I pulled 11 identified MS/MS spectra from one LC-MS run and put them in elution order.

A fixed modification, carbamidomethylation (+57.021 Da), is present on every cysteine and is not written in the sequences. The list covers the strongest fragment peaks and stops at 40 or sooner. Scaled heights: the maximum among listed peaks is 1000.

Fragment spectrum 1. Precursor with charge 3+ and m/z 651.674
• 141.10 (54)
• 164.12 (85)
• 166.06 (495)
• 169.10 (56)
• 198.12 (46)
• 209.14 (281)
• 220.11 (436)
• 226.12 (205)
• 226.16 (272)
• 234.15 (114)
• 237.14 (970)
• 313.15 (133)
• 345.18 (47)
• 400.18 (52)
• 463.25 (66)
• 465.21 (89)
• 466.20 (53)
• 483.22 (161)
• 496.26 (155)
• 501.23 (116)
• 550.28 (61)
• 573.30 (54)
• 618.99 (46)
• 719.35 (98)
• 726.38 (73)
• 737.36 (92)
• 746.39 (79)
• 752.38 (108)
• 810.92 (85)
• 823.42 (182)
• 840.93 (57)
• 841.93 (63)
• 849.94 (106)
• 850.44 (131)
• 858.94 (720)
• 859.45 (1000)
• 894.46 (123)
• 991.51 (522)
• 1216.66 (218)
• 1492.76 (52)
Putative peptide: VHPQSSTPKPAATTSTQSK [high]
Share of listed intensity explained: 77%
Backbone bonds with an ion: 10 of 18
Residues the ladder does not order: V1-H2, P3-Q4, S5-T7, P8-K9, T16-Q17, S18-K19
Peaks accounted for: 859.45 is y17^2 isotope | 237.14 is b2 | 858.94 is y17^2 | 991.51 is y10 | 209.14 is a2 | 226.16 is int(PK) | 1216.66 is y12 | 226.12 is int(PQ) | 823.42 is y8 | 496.26 is y10^2 | 313.15 is int(PQS) | 850.44 is y17-NH3^2 | 894.46 is y9 | 501.23 is int(PQSST) | 234.15 is y2 | 752.38 is y7 | 849.94 is y17-H2O^2 | 719.35 is b7-H2O | 737.36 is b7 | 746.39 is y15^2 | 463.25 is y4 | 550.28 is y5 | 169.10 is int(PA) | 141.10 is int(PA-CO) | 400.18 is int(PQSS) | 345.18 is y3-NH3 | 198.12 is int(PQ-CO)

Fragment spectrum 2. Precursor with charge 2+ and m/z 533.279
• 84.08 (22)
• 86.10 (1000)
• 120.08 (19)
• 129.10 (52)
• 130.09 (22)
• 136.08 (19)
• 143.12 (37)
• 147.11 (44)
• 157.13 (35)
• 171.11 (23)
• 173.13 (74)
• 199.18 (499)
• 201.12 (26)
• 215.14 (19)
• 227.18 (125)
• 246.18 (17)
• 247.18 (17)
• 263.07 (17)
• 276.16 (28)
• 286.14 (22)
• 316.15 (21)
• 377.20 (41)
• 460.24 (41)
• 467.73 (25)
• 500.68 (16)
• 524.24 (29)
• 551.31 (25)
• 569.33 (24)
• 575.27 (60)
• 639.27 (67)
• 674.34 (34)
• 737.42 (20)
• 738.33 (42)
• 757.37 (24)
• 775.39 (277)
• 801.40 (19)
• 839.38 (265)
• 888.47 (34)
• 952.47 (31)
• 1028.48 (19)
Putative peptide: IITVDM(ox)TEK [high]
Share of listed intensity explained: 90%
Backbone bonds with an ion: 8 of 8
Taxon: Gibberella zeae
Residues the ladder does not order: none
Peaks accounted for: 86.10 is imm(L/I) | 199.18 is a2 | 775.39 is y7-CH4SO | 839.38 is y7 | 227.18 is b2 | 173.13 is int(TV-CO) | 639.27 is y5 | 575.27 is y5-CH4SO | 129.10 is y1-H2O | 147.11 is y1 | 738.33 is y6 | 377.20 is y3 | 460.24 is y4-CH4SO | 674.34 is y6-CH4SO | 888.47 is y8-CH4SO | 952.47 is y8 | 524.24 is y4 | 276.16 is y2 | 201.12 is int(TV) | 467.73 is y8-H2O^2 | 130.09 is y1-NH3 | 84.08 is imm(K-NH3) | 316.15 is int(TVD) | 215.14 is int(IT) | 263.07 is int(DM(ox))

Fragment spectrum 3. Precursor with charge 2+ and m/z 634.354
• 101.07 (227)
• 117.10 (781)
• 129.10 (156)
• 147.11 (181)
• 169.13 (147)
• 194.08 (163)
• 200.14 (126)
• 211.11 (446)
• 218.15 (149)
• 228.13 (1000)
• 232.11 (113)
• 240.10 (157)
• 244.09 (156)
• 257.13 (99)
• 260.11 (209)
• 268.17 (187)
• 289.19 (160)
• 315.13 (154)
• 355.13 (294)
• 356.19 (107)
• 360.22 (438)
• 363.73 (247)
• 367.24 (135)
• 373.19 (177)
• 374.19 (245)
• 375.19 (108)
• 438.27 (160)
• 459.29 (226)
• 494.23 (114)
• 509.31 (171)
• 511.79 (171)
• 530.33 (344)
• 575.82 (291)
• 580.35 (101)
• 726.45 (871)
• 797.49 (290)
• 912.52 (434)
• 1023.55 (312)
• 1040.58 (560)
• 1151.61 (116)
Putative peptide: VQQDAPVAVAAAK [high]
Share of listed intensity explained: 75%
Backbone bonds with an ion: 10 of 12
Taxon: Gibberella zeae
Residues the ladder does not order: V1-Q2, P6-V7
Peaks accounted for: 228.13 is b2 | 726.45 is y8 | 1040.58 is y11 | 211.11 is b2-NH3 | 360.22 is y4 | 912.52 is y10 | 530.33 is y6 | 1023.55 is y11-NH3 | 575.82 is y12-H2O^2 | 797.49 is y9 | 363.73 is y8^2 | 101.07 is imm(Q) | 459.29 is y5 | 268.17 is int(APV) | 147.11 is y1 | 509.31 is int(PVAVAA) | 511.79 is y11-H2O^2 | 438.27 is int(PVAVA) | 289.19 is y3 | 129.10 is y1-H2O | 244.09 is int(QD) | 315.13 is int(QDA) | 218.15 is y2 | 367.24 is int(PVAV) | 200.14 is a2 | 1151.61 is y12-NH3 | 356.19 is b3 | 257.13 is int(QQ)

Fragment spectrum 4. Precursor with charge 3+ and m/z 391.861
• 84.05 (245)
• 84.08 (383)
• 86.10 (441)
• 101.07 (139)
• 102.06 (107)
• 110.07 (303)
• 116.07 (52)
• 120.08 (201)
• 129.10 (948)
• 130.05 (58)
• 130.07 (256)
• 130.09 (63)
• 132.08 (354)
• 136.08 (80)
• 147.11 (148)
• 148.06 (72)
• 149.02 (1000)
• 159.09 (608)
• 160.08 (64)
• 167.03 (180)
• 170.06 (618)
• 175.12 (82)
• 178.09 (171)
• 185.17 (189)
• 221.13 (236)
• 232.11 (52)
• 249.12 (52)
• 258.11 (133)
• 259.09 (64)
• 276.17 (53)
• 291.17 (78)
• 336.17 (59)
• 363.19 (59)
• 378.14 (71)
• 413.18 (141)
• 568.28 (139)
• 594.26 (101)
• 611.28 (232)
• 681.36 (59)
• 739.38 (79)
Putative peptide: WTFKPTHQE [high]
Share of listed intensity explained: 35%
Backbone bonds with an ion: 4 of 8
Taxon: Gibberella zeae
Residues the ladder does not order: W1-F3, P5-T6, H7-Q8
Peaks accounted for: 159.09 is imm(W) | 84.08 is imm(K-NH3) | 110.07 is imm(H) | 84.05 is imm(E-H2O) | 611.28 is y5 | 120.08 is imm(F) | 413.18 is y3 | 101.07 is imm(Q) | 258.11 is y2-H2O | 102.06 is imm(E) | 594.26 is y5-NH3 | 739.38 is y6 | 148.06 is y1 | 259.09 is y2-NH3 | 336.17 is int(PTH) | 130.05 is y1-H2O

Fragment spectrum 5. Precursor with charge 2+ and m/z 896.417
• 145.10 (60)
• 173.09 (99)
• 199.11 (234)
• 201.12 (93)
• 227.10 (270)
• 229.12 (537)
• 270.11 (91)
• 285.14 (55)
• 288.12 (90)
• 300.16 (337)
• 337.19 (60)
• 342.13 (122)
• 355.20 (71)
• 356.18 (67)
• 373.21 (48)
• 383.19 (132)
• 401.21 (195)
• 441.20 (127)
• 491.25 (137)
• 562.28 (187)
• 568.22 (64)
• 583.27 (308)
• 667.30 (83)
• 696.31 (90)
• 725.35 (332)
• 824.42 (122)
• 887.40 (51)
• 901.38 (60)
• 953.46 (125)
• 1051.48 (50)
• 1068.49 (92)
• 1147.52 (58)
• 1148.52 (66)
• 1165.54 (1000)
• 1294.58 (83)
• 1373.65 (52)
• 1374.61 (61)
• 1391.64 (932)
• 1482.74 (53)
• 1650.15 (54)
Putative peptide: LDATPEPDEVYANTEK [high]
Share of listed intensity explained: 90%
Backbone bonds with an ion: 11 of 15
Taxon: Gibberella zeae
Residues the ladder does not order: L1-D2, N13-K16
Peaks accounted for: 1165.54 is y10 | 1391.64 is y12 | 229.12 is b2 | 300.16 is b3 | 725.35 is y6 | 583.27 is y10^2 | 227.10 is int(PE) | 199.11 is int(TP) | 401.21 is b4 | 562.28 is y5 | 491.25 is y4 | 383.19 is b4-H2O | 441.20 is int(PDEV) | 953.46 is y8 | 824.42 is y7 | 342.13 is int(EPD) | 173.09 is int(AT) | 201.12 is a2 | 1068.49 is y9 | 270.11 is int(DAT-H2O) | 288.12 is int(DAT) | 667.30 is int(PEPDEV) | 1294.58 is y11 | 1148.52 is y10-NH3 | 568.22 is int(PEPDE) | 1374.61 is y12-NH3 | 145.10 is int(AT-CO) | 1147.52 is y10-H2O | 373.21 is a4

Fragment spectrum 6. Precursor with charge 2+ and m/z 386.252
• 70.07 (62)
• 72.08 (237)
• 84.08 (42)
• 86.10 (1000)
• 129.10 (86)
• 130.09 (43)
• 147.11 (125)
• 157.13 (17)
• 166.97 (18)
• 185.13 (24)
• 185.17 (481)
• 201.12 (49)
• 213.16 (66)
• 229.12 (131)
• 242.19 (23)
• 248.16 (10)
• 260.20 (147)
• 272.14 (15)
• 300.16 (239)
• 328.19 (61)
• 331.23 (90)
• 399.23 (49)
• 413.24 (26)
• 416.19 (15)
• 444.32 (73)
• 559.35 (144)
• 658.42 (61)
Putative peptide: LVDLALK [high]
Share of listed intensity explained: 96%
Backbone bonds with an ion: 6 of 6
Taxon: Gibberella zeae
Residues the ladder does not order: none
Peaks accounted for: 86.10 is imm(L/I) | 185.17 is a2 | 300.16 is int(DLA) | 72.08 is imm(V) | 260.20 is y2 | 559.35 is y5 | 229.12 is int(DL) | 147.11 is y1 | 331.23 is y3 | 129.10 is y1-H2O | 444.32 is y4 | 213.16 is b2 | 328.19 is b3 | 658.42 is y6 | 201.12 is int(DL-CO) | 399.23 is int(VDLA) | 130.09 is y1-NH3 | 84.08 is imm(K-NH3) | 413.24 is int(DLAL) | 185.13 is int(LA) | 242.19 is y2-H2O | 157.13 is int(LA-CO)

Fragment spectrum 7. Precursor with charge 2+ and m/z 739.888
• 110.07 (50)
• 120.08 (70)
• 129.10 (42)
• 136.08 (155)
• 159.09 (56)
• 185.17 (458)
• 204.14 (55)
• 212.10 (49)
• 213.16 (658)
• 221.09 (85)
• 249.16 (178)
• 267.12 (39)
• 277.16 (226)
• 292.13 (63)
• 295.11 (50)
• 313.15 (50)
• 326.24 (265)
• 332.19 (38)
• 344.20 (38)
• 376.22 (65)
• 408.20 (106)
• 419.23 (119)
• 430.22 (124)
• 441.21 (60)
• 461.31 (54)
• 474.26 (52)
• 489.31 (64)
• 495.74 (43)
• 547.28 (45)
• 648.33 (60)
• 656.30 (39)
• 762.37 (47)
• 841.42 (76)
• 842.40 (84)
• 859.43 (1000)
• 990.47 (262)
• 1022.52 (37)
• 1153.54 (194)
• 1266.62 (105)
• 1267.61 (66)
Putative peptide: LVIYMPNTQSQGK [high]
Share of listed intensity explained: 90%
Backbone bonds with an ion: 10 of 12
Taxon: Gibberella zeae
Residues the ladder does not order: L1-V2, G12-K13
Peaks accounted for: 859.43 is y8 | 213.16 is b2 | 185.17 is a2 | 326.24 is b3 | 990.47 is y9 | 277.16 is int(IY) | 1153.54 is y10 | 249.16 is int(IY-CO) | 136.08 is imm(Y) | 430.22 is y8^2 | 419.23 is y4 | 408.20 is int(IYM) | 1266.62 is y11 | 842.40 is y8-NH3 | 841.42 is y8-H2O | 376.22 is int(VIY) | 489.31 is b4 | 441.21 is int(PNTQ) | 648.33 is y6 | 204.14 is y2 | 461.31 is a4 | 313.15 is int(PNT) | 295.11 is int(YM) | 212.10 is int(PN) | 762.37 is y7 | 547.28 is y5 | 495.74 is y9^2 | 129.10 is y1-H2O | 656.30 is int(PNTQSQ) | 267.12 is int(YM-CO) | 332.19 is y3

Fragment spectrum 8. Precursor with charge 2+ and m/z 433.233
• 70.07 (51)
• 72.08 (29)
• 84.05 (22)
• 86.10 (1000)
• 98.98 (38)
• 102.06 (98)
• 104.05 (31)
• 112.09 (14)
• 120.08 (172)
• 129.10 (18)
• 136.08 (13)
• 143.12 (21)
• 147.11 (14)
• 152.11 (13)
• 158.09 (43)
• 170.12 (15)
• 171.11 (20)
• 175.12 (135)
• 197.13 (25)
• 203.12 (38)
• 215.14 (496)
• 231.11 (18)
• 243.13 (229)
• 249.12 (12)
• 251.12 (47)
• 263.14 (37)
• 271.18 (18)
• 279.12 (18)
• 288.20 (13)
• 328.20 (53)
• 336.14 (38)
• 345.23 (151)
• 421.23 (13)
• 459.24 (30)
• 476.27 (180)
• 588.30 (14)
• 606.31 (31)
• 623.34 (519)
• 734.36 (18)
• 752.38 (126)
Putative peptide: LEFMGLR [high]
Share of listed intensity explained: 91%
Backbone bonds with an ion: 6 of 6
Residues the ladder does not order: none
Peaks accounted for: 86.10 is imm(L/I) | 623.34 is y5 | 215.14 is a2 | 243.13 is b2 | 476.27 is y4 | 120.08 is imm(F) | 345.23 is y3 | 175.12 is y1 | 752.38 is y6 | 102.06 is imm(E) | 328.20 is y3-NH3 | 251.12 is int(FM-CO) | 158.09 is y1-NH3 | 336.14 is int(FMG) | 104.05 is imm(M) | 606.31 is y5-NH3 | 459.24 is y4-NH3 | 84.05 is imm(E-H2O) | 143.12 is int(GL-CO) | 171.11 is int(GL) | 279.12 is int(FM) | 734.36 is y6-H2O | 271.18 is y2-NH3 | 112.09 is imm(R-NH3) | 288.20 is y2

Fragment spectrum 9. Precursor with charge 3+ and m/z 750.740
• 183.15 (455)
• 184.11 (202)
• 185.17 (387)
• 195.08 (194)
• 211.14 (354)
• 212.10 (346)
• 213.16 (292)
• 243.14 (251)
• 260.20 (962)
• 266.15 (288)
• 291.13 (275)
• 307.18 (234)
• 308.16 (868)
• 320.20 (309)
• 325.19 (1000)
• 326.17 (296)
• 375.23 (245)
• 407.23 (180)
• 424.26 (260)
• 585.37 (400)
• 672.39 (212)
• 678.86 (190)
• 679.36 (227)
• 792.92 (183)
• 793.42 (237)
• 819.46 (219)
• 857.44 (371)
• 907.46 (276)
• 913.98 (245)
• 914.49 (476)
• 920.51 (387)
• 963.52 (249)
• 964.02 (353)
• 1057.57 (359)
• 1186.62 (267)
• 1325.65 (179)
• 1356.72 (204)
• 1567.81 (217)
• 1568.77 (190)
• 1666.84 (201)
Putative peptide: NPIVIELDGLEHTFSPIDIK [high]
Share of listed intensity explained: 85%
Backbone bonds with an ion: 14 of 19
Taxon: Gibberella zeae
Residues the ladder does not order: N1-P2, L7-D8, G9-L10, P16-I17, I19-K20
Peaks accounted for: 325.19 is b3 | 260.20 is y2 | 308.16 is b3-NH3 | 914.49 is y16^2 isotope | 183.15 is int(PI-CO) | 585.37 is y5 | 185.17 is int(IV-CO) | 920.51 is y8 | 857.44 is y15^2 | 1057.57 is y9 | 211.14 is int(PI) | 964.02 is y17^2 isotope | 212.10 is b2 | 213.16 is int(IV) | 1186.62 is y10 | 424.26 is b4 | 243.14 is int(IE) | 963.52 is y17^2 | 913.98 is y16^2 | 375.23 is y3 | 793.42 is y14^2 isotope | 307.18 is b3-H2O | 679.36 is y12^2 isotope | 819.46 is y7 | 1567.81 is y14-NH3 | 672.39 is y6 | 1356.72 is y12 | 184.11 is a2 | 195.08 is b2-NH3 | 678.86 is y12^2 | 792.92 is y14^2 | 407.23 is b4-NH3

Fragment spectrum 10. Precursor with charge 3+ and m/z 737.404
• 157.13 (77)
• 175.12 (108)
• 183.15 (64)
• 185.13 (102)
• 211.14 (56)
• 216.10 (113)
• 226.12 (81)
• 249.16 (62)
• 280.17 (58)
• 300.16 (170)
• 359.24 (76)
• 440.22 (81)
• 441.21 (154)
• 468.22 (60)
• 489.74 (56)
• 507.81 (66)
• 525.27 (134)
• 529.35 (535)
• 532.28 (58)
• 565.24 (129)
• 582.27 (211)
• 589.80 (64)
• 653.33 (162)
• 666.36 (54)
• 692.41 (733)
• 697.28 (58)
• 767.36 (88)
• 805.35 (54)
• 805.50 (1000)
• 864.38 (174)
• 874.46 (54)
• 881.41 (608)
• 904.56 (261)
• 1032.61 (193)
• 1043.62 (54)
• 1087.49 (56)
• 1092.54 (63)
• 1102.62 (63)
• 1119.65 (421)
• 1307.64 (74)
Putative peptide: LADPQGANNPLSQVLYGLALR [high]
Share of listed intensity explained: 79%
Backbone bonds with an ion: 13 of 20
Taxon: Gibberella zeae
Residues the ladder does not order: L1-A2, P4-Q5, G6-A7, P10-L11, S12-Q13, G17-L18, A19-L20
Peaks accounted for: 805.50 is y7 | 692.41 is y6 | 881.41 is b9 | 529.35 is y5 | 1119.65 is y10 | 904.56 is y8 | 582.27 is int(PQGANN) | 864.38 is b9-NH3 | 300.16 is b3 | 653.33 is b7 | 525.27 is b5 | 216.10 is int(SQ) | 175.12 is y1 | 185.13 is b2 | 767.36 is b8 | 226.12 is int(PQ) | 157.13 is a2 | 359.24 is y3 | 183.15 is int(PL-CO) | 1102.62 is y10-NH3 | 468.22 is int(PQGAN) | 211.14 is int(PL)

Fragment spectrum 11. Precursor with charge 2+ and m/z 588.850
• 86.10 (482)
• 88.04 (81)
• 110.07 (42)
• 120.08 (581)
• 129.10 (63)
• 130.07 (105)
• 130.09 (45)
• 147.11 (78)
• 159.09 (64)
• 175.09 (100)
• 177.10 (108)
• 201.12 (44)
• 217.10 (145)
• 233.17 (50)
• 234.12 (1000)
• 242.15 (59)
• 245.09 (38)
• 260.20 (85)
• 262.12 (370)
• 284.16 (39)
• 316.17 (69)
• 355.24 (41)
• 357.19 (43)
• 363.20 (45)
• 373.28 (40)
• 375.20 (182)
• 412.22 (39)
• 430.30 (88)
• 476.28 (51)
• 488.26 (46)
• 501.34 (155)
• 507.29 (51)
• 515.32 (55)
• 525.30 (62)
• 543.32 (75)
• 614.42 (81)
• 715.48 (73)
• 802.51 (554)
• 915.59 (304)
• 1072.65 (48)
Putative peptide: NFISTLAGLLK [fairly high]
Share of listed intensity explained: 78%
Backbone bonds with an ion: 9 of 10
Residues the ladder does not order: N1-F2
Peaks accounted for: 234.12 is a2 | 120.08 is imm(F) | 802.51 is y8 | 86.10 is imm(L/I) | 262.12 is b2 | 915.59 is y9 | 375.20 is b3 | 501.34 is y5 | 430.30 is y4 | 260.20 is y2 | 614.42 is y6 | 147.11 is y1 | 715.48 is y7 | 129.10 is y1-H2O | 242.15 is int(LAG) | 130.09 is y1-NH3 | 201.12 is int(IS) | 357.19 is b3-H2O | 355.24 is int(LAGL) | 373.28 is y3 | 245.09 is b2-NH3

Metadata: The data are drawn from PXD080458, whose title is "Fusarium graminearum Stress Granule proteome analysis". The sample was sourced from Fusarium graminearum. The proteins underwent trypsin digestion. MS/MS acquired on Q Exactive.